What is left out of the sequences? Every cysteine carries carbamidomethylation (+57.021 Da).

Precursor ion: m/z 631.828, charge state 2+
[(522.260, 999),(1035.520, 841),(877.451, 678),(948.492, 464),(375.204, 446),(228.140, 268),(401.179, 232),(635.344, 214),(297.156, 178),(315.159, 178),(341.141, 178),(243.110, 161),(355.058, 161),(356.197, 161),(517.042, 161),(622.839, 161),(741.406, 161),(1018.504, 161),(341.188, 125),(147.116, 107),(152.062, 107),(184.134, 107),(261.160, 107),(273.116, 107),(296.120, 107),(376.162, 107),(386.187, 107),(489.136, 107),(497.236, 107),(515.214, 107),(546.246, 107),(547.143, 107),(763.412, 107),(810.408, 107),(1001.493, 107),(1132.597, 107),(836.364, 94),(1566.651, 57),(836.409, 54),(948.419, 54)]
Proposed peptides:
#1 INSANQIFNNK - very high, 99%
Mods: none
Calculated monoisotopic mass: 1261.6415 Da
Intensity explained: 59%
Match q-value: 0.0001
Order not shown by the fragments: I1-N2, N10-K11
Peaks accounted for: 522.260 -> y4; 1035.520 -> y9; 877.451 -> y7; 948.492 -> y8; 375.204 -> y3; 401.179 -> internal-SANQ; 635.344 -> y5; 297.156 -> b3-H2O; 243.110 -> internal-NQ; 1018.504 -> y9-NH3; 261.160 -> y2; 376.162 -> internal-FNN; 763.412 -> y6

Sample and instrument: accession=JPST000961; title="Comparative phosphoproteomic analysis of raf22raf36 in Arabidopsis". Species: Arabidopsis thaliana. Enzyme used for proteolysis: trypsin. Recorded on TripleTOF 5600.